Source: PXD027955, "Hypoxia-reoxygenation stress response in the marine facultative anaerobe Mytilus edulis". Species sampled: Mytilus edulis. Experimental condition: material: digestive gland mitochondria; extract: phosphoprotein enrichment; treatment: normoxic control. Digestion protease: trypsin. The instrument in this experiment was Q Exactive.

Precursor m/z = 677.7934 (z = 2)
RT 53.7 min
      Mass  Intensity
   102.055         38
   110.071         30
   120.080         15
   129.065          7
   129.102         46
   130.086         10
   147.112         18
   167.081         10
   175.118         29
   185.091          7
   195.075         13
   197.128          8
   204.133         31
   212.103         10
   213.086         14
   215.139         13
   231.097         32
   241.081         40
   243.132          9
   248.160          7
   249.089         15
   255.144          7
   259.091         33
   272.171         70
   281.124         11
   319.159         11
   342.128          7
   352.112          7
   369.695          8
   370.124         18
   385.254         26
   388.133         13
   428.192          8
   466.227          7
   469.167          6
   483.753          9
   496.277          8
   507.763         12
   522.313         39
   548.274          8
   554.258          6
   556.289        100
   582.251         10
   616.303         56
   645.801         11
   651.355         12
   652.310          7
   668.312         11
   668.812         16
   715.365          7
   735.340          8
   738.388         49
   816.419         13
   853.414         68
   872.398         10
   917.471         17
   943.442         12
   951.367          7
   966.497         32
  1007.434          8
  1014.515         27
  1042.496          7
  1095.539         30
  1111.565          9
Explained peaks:
ion	m/z
y1	147.112
y2	204.133
y3	319.159
y4	466.227
y5	652.310
y8	1007.434
b2	249.089
y1-H2O	129.102
y1-NH3	130.086
y6-CH4SO	735.340
y7-CH4SO	872.398
y8-CH4SO	943.442
b2-CH4SO	185.091
p-CH4SO 2+	645.801
imm(H)	110.071
imm(F)	120.080
Possible sequences:
- M(ox)TVAHM(ox)WFDGK 0.90
Elemental formula: C60H87N15O17S2
Matched intensity: 20%
Bond coverage: 7 of 10
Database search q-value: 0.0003
Precursor neutral mass: 1353.572 Da
Apparently also in the isolation window: EEELDSEHLPR, 2+, precursor 677.32. Ions: y1 175.118, b2 259.091, y2 272.171, y3 385.254, b3 388.133, y4 522.313, y5 651.355, y6 738.388, y7 853.414, y8 966.497, y9 1095.539